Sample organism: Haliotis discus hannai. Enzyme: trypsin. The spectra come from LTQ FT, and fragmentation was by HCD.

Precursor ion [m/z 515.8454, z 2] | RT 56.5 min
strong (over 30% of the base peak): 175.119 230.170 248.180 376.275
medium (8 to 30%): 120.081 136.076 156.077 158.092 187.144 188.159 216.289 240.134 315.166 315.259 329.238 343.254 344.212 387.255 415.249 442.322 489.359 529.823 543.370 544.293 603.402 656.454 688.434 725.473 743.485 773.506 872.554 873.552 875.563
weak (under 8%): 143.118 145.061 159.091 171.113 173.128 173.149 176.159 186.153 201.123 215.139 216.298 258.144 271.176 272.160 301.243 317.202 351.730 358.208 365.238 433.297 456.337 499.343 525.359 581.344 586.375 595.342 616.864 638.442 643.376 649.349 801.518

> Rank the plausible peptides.
[+229.1629]-LISSLIR (prob. 90%)

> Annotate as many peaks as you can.
230.170  tag ion
175.119  y(1)
343.254  b(1)
543.370  b(3)
315.259  a(1)
158.092  y(1)-NH3
743.485  b(5)
688.434  y(6)
725.473  b(5)-H2O
271.176  y(2)-NH3
525.359  b(3)-H2O
456.337  b(2)